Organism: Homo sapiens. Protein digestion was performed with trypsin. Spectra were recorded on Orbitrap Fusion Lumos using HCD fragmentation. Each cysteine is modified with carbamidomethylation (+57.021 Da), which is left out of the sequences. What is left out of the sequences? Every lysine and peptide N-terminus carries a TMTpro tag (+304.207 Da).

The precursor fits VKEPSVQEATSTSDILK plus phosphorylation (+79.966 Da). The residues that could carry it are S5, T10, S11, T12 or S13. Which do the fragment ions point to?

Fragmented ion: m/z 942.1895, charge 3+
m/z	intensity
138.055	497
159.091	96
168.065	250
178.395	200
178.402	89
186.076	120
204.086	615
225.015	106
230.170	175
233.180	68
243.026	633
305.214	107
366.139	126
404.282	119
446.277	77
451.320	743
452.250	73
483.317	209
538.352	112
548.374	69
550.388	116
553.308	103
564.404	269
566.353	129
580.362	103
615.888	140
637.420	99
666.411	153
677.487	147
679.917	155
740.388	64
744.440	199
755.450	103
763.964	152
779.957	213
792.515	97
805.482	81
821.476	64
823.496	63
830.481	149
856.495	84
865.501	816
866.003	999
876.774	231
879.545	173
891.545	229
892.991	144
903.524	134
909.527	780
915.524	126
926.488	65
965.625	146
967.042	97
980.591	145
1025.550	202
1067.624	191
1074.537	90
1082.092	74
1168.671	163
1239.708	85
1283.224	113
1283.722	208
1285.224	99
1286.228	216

Compatible with y8 at 1168.671 and y9 at 1239.708: S5. Not compatible: T10. It is S5, and not S11, that fits y7 at 1067.624, y8 at 1168.671 and y9 at 1239.708. y6 at 980.591, y7 at 1067.624 and y8 at 1168.671 can be explained by S5 but not by T12. The site of modification is S5; the peptide is VKEPS(ph)VQEATSTSDILK.

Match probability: 99%
Matched peaks: 305.214 [whole tag] | 404.282 [b1] | 451.320 [y1] | 483.317 [b3 2+] | 564.404 [y2] | 566.353 [b5-H3PO4 2+] | 615.888 [b6-H3PO4 2+] | 677.487 [y3] | 679.917 [b7-H3PO4 2+] | 740.388 [y11-NH3 2+] | 744.440 [b8-H3PO4 2+] | 779.957 [b9-H3PO4 2+] | 792.515 [y4] | 830.481 [b10-H3PO4 2+] | 879.545 [y5] | 909.527 [p-H3PO4 3+] | 965.625 [b3] | 980.591 [y6] | 1025.550 [b14-H3PO4 2+] | 1067.624 [y7] | 1074.537 [b14 2+] | 1082.092 [b15-H3PO4 2+] | 1168.671 [y8] | 1239.708 [y9]